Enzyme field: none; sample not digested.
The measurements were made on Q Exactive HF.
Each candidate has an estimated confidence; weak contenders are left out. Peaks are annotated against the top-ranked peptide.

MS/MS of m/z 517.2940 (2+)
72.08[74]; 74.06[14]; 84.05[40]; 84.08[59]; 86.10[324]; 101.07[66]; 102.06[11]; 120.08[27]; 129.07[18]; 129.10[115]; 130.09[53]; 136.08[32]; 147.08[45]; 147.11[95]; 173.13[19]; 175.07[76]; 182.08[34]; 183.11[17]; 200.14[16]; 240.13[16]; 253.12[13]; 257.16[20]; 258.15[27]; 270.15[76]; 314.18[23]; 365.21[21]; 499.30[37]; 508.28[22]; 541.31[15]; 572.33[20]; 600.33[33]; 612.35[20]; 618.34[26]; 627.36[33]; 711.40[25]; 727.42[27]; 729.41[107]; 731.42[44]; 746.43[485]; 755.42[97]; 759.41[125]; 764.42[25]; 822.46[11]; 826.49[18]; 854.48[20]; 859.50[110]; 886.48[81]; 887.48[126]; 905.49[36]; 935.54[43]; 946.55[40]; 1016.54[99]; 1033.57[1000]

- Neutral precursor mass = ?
  1032.573 Da, i.e. (m/z − 1.00728) × 2.

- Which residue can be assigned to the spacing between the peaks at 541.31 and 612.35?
  The difference is 71.04, which corresponds to alanine (A), residue mass 71.04.

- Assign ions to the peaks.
  147.11 (y1), 746.43 (y6), 946.55 (y8), 175.07 (b2), 541.31 (b5), 612.35 (b6), 759.41 (b7), 887.48 (b8), 129.10 (y1-H2O), 130.09 (y1-NH3), 257.16 (y2-H2O), 258.15 (y2-NH3), 729.41 (y6-NH3), 365.21 (y6-NH3 2+), 270.15 (b3-H2O), 147.08 (a2), 731.42 (a7), 600.33 (internal-PRAFQ), 84.05 (imm. Q-NH3), 84.08 (imm. K-NH3), 86.10 (imm. L/I), 101.07 (imm. Q), 120.08 (imm. F)

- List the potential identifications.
  SSLPRAFQK
Conf.: 99%
Alternative assignments: none

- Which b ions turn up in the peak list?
  b2, b5, b6, b7 and b8.